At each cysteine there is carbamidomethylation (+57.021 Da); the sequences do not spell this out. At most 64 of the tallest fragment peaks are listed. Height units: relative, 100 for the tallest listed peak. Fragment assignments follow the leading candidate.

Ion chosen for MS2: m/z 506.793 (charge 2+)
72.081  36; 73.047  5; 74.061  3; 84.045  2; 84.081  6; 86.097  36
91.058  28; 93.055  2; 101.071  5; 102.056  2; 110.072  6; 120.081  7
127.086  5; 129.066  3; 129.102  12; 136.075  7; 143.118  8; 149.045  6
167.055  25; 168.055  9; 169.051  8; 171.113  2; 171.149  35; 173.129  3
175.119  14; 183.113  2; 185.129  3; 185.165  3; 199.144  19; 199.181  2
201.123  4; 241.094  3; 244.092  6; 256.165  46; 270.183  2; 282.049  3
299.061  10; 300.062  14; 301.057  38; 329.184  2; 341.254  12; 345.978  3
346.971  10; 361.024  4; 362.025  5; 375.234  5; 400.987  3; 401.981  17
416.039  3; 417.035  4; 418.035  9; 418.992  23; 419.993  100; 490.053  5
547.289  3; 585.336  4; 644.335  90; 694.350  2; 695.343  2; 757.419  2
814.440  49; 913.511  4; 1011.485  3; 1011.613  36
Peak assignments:
* 175.119 = y1
* 375.234 = y3
* 644.335 = y6
* 757.419 = y7
* 814.440 = y8
* 913.511 = y9
* 199.144 = b2
* 256.165 = b3
* 171.149 = a2
* 143.118 = internal GL-28
* 171.113 = internal GL
* 173.129 = internal TV-28
* 183.113 = internal TV-18
* 201.123 = internal TV
* 270.183 = internal VGL
* 72.081 = Imm-V
* 74.061 = Imm-T
* 86.097 = Imm-L/I
Assignment: VVGLPGDTVR
Confidence: 99%
Modifications: none; Bond coverage: 6 of 9; Organism: Pseudomonas aeruginosa; Precursor neutral mass: 1011.571 Da; Residues whose order the peaks leave open: P5-D7, T8-V9

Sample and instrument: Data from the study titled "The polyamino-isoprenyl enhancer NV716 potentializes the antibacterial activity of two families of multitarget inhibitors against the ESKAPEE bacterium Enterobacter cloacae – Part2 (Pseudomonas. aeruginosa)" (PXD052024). Taxon: Pseudomonas aeruginosa BWHPSA046. Sample details: strain: PAO1; material: total cell lysate; extract: streptavidin enrichment of desthiobiotin-clicked proteins. Protease: trypsin. Acquired on Q Exactive Plus. Peaks come from MaxQuant's processed lists, in which most multiply charged fragments are given as 1+.